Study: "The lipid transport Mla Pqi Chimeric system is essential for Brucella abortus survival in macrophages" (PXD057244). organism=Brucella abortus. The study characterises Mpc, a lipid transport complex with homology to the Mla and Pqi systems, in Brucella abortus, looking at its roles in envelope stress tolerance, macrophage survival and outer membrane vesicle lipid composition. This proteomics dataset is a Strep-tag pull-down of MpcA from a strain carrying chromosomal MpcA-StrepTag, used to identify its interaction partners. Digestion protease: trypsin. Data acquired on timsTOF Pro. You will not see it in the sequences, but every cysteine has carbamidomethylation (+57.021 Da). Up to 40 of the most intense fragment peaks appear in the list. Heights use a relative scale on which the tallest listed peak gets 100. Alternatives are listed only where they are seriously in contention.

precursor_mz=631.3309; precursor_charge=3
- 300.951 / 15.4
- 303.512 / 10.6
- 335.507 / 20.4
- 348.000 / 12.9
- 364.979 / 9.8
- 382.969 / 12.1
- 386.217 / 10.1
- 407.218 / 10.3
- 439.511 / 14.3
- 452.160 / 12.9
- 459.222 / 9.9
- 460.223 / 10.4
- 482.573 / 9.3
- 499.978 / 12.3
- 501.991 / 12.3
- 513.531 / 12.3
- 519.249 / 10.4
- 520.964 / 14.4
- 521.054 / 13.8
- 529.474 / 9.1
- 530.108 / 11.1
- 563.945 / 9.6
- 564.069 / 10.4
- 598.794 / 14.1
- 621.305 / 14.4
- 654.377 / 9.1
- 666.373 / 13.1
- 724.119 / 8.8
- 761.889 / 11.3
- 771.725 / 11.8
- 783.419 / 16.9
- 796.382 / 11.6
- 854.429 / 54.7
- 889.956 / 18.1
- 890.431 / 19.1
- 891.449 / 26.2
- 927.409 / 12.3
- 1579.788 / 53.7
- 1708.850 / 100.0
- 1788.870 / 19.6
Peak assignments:
386.217 y3
761.889 y13^2+
1579.788 y14
854.429 y16^2+
889.956 y17^2+
Top hit: LAGAGLDVFEHEPAVNPR
Match confidence: probable, 90%
Alternative assignments: none found
Modified residues: none
Calculated monoisotopic mass: 1890.9588 Da
Precursor mass error: +6.4 ppm
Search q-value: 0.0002
Protein's organism: Brucella abortus
Measured neutral mass: 1890.971 Da